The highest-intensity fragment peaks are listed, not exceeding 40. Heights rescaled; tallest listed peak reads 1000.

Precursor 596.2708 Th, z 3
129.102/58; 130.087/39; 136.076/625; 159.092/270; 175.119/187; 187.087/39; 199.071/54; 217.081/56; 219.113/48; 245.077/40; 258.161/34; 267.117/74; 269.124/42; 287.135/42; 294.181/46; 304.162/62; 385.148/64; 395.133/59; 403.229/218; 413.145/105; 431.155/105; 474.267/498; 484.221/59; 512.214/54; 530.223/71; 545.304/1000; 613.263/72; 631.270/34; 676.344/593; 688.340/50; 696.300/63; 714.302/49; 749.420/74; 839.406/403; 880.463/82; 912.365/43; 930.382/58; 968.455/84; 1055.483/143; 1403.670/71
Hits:
1) EDWVTTSEYMAAVER: 99%
Mods: none
Molecular formula: C77H115N19O28S
Calculated monoisotopic mass: 1785.7880 Da
Precursor error: +1.5 ppm
Backbone bonds with an ion: 13 of 14
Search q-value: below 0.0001
Protein match: Isocitrate dehydrogenase [NADP] (SMACR_06282, A0A8S8ZWI8)
Position in protein: 438-452
Protein's organism: Sordaria macrospora
Peaks accounted for: 136.076 is Y immonium, 159.092 is W immonium, 175.119 is y1, 217.081 is a2, 245.077 is b2, 287.135 is y2-NH3, 304.162 is y2, 403.229 is y3, 413.145 is b3-H2O, 431.155 is b3, 474.267 is y4, 512.214 is b4-H2O, 530.223 is b4, 545.304 is y5, 613.263 is b5-H2O, 631.270 is b5, 676.344 is y6, 714.302 is b6-H2O, 839.406 is y7, 930.382 is b8-H2O, 968.455 is y8, 1055.483 is y9

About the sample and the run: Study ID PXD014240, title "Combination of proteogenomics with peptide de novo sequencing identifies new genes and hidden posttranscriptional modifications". This sample is of Sordaria macrospora origin. The sample: strain: R19027 (wild type); genotype: wild type; genome: PRJNA391581; material: mycelium; time: 7 days; medium: BMM liquid medium; method: trypsin digestion, pH 8. The proteins had been digested by trypsin.